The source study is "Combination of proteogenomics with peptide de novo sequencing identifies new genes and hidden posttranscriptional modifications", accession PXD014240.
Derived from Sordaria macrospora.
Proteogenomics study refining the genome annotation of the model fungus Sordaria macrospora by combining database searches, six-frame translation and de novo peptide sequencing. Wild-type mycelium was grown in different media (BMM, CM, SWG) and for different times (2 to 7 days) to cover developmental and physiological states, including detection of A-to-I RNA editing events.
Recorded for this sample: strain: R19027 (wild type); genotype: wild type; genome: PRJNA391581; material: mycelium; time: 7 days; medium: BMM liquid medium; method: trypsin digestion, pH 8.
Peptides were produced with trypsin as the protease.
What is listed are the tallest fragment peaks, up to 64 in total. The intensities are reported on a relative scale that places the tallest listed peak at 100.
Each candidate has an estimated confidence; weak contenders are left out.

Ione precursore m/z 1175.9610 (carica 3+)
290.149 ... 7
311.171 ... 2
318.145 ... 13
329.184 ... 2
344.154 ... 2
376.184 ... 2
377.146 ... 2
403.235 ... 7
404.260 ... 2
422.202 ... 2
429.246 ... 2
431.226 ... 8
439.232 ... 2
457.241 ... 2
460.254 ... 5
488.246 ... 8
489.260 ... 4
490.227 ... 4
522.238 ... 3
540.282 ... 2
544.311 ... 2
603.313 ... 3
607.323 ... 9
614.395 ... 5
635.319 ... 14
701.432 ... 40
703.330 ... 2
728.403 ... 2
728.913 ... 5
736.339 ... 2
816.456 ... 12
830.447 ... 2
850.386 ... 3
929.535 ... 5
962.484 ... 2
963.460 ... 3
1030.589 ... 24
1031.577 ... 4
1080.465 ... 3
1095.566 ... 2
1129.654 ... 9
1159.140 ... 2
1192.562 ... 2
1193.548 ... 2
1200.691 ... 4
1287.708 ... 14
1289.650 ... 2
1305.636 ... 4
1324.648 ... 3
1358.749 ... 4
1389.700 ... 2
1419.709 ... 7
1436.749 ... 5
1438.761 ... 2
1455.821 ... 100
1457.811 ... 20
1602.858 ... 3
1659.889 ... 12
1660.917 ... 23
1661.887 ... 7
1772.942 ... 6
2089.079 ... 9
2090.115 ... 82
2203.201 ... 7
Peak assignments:
- 404.260: y3 +TKR
- 614.395: y5 +PI
- 701.432: y6 +S
- 816.456: y7 +D
- 929.535: y8 +L
- 1030.589: y9 +T
- 1129.654: y10 +V
- 1200.691: y11 +A
- 1287.708: y12 +S
- 1358.749: y13 +A
- 1455.821: y14 +P
- 728.403: y14^2
- 1602.858: y15 +F
- 1659.889: y16 +G
- 830.447: y16^2
- 2090.115: y20
- 2203.201: y21 +L
- 344.154: b4
- 457.241: b5 +L
- 1436.749: b13
- 1438.761: y14-17
- 439.232: b5-18
- 540.282: b6-18
- 703.330: b7-18
- 1080.465: b10-17
- 1192.562: b11-18
- 1193.548: b11-17
- 1305.636: b12-18
- 1419.709: b13-17
- 429.246: a5
- 318.145: int. PGY
- 376.184: int. DFL
- 377.146: int. NDF
- 431.226: int. LPGY
- 488.246: int. PGYIG
- 490.227: int. NDFL
- 635.319: int. PGYIGF
Likeliest peptide: TQGGLTYNDFLLLPGYIGFPASAVTLDSPITKR (confidence 99%)
Elemental formula: C163H253N39O48 | Calculated monoisotopic mass: 3524.8555 Da | Error: +1.6 ppm | Explained intensity: 75% | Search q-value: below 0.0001 | Organism: Sordaria macrospora | Measured neutral mass: 3524.861 Da | Stretches of unproven order: T1-G4, T6-L12, P14-I17, P29-I30, T31-R33